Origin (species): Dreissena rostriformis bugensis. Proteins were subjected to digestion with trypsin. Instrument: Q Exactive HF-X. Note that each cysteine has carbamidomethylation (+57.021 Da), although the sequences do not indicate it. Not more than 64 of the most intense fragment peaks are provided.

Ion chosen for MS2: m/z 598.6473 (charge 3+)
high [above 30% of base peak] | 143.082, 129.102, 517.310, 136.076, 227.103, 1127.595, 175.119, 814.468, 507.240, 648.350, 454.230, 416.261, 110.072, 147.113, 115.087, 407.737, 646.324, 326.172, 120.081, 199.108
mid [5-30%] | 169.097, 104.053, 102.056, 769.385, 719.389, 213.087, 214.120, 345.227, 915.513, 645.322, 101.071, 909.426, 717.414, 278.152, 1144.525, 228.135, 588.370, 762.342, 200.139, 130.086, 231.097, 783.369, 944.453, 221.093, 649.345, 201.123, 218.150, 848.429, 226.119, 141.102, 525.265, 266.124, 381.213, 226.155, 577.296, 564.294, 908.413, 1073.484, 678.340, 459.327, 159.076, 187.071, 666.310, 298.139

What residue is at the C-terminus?
The residue is lysine (K).

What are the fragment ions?
m/z 101.071: immonium Q
m/z 102.056: immonium E
m/z 115.087: a2
m/z 129.102: y1-H2O
m/z 130.086: y1-NH3
m/z 143.082: b2
m/z 147.113: y1
m/z 200.139: y2-H2O
m/z 201.123: y2-NH3
m/z 214.120: b3
m/z 218.150: y2
m/z 298.139: int. APE
m/z 326.172: int. PEV
m/z 407.737: y7²⁺
m/z 454.230: int. PEVQ
m/z 459.327: y4
m/z 588.370: y5
m/z 666.310: int. PEVQPD
m/z 717.414: y6
m/z 814.468: y7
m/z 915.513: y8
m/z 1127.595: y10

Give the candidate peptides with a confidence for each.
AAAPEVQPDTPEELKAK, confident, 99%
Likely interfering peptide: YGNGPKPTEEAMTAAVR (3+), giving y1 175.119, b2 221.093, y3 345.227, y4 416.261, y5 517.310, y6 648.350, y7 719.389, y8 848.429, b9 944.453, b10 1073.484, b11 1144.525